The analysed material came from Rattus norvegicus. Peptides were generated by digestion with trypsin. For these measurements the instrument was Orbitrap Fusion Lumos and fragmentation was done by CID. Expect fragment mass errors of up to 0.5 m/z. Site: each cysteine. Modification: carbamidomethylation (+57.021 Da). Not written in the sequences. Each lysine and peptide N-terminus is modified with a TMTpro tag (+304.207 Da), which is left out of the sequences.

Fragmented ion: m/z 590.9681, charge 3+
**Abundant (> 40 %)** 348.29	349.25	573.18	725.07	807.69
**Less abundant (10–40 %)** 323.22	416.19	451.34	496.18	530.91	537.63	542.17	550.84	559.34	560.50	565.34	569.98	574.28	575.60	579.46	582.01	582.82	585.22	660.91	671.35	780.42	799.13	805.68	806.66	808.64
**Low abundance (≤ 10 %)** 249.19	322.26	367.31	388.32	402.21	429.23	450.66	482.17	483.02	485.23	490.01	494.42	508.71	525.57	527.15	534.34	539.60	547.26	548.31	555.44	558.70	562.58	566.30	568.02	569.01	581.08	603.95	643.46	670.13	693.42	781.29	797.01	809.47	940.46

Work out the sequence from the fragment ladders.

The precursor m/z of 590.9681 at charge 3+ translates to a neutral mass of 1769.882 Da.

y series (read from the C-terminus; start 19.018, water plus a proton):
y1 451.34: +432.32 = K(+304.21)
y2 565.34: +114.00 = N
y3 693.42: +128.08 = Q
y4 780.42: +87.00 = S
y5 940.46: +160.04 = C(+57.02)
From the last y ion up to MH+: 830.43 = a stretch of undetermined residues

The b series goes from the N-terminus, and its starting value is a proton (1.007):
b2 534.34: +533.33 = perhaps D + N, or Q + T, after taking off the terminal +304.21 (order unknown)
b3 671.35: +137.01 = H

Across the two ladders, b 671.35 to the complement of y 940.46: 160.09 = C(+57.02)

Sequence with mass gaps: [533.33]HCCSQNK.

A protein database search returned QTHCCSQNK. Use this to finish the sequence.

(+304.21)-QT weighs 533.313, for the gap of 533.33.
The whole peptide comes to 1769.880 Da, against 1769.882 measured.

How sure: firm
Assignments: 416.19 -> b4^2+, 451.34 -> y1, 496.18 -> b5^2+, 530.91 -> b6-H2O^2+, 534.34 -> b2, 539.60 -> b6^2+, 547.26 -> y2-H2O, 550.84 -> y6^2+, 565.34 -> y2, 566.30 -> y2 isotope, 585.22 -> precursor-H2O^3+, 603.95 -> b7^2+, 643.46 -> a3, 660.91 -> b8^2+ or y8-H2O^2+, 670.13 -> y8^2+, 671.35 -> b3, 693.42 -> y3, 780.42 -> y4, 781.29 -> y4 isotope, 940.46 -> y5